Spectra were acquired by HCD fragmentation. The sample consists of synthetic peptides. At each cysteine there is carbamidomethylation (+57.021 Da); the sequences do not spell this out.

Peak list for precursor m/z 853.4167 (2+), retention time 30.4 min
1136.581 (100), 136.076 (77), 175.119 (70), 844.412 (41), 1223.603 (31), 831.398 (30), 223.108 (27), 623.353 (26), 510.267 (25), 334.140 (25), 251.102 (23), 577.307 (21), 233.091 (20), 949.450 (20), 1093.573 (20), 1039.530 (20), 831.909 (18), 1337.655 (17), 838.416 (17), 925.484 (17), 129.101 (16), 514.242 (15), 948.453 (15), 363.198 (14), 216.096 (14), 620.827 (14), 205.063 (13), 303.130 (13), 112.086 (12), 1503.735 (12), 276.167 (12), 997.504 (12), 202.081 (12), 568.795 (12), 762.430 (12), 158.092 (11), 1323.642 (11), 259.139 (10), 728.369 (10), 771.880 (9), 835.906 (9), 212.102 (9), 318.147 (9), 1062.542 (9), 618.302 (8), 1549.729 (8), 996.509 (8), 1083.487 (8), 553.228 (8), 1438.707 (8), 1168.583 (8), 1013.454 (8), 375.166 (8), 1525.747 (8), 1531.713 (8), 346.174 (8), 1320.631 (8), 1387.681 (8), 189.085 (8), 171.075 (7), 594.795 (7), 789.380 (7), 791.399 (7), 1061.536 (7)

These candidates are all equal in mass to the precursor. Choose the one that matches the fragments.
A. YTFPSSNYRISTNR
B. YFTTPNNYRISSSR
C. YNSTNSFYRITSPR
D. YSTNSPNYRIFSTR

Which one? D, YSTNSPNYRIFSTR.

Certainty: confident
Ions assigned: 112.086 -> immonium R-NH3, 136.076 -> immonium Y, 158.092 -> y1-NH3, 171.075 -> ST-H2O internal, 175.119 -> y1, 189.085 -> ST internal, 202.081 -> NS internal, 212.102 -> PN internal, 216.096 -> TN internal, 223.108 -> a2, 233.091 -> b2-H2O, 251.102 -> b2, 259.139 -> y2-NH3, 276.167 -> y2, 303.130 -> STN internal, 334.140 -> b3-H2O, 346.174 -> y3-NH3, 363.198 -> y3, 375.166 -> PNY internal, 510.267 -> y4, 553.228 -> b5, 568.795 -> y9-NH3 2+, 577.307 -> y9 2+, 620.827 -> y10 2+, 623.353 -> y5, 728.369 -> y12 2+, 762.430 -> y6-NH3, 771.880 -> y13 2+, 844.412 -> precursor-H2O 2+, 925.484 -> y7-NH3, 1039.530 -> y8-NH3, 1083.487 -> b9, 1136.581 -> y9-NH3, 1223.603 -> y10-NH3, 1337.655 -> y11-NH3, 1438.707 -> y12-NH3, 1525.747 -> y13-NH3, 1531.713 -> b13